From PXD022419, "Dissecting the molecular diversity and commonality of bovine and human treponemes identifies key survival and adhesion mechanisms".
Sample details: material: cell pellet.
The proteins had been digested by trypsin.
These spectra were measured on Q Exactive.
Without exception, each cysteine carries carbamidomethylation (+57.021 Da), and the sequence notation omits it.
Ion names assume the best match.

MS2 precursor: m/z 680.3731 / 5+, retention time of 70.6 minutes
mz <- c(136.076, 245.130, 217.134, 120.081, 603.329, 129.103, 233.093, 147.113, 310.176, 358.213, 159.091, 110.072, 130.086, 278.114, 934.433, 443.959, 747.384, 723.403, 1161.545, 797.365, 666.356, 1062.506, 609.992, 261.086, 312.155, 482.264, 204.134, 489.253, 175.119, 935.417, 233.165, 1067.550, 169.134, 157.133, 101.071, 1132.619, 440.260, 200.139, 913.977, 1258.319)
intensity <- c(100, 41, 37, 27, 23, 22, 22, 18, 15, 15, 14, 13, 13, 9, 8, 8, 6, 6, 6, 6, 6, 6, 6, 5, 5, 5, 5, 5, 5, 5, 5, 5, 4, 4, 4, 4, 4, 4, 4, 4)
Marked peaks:
175.119  y1 +R
603.329  y5
1062.506  y10
440.260  b4
666.356  b12^2
482.264  b13^3 +I
489.253  y4-17
245.130  y4-17^2
312.155  int. PVD
110.072  imm(H)
Best candidate: RSPVPIEGTEHKIPVDAIIVALGNSSNPLMSR (60%)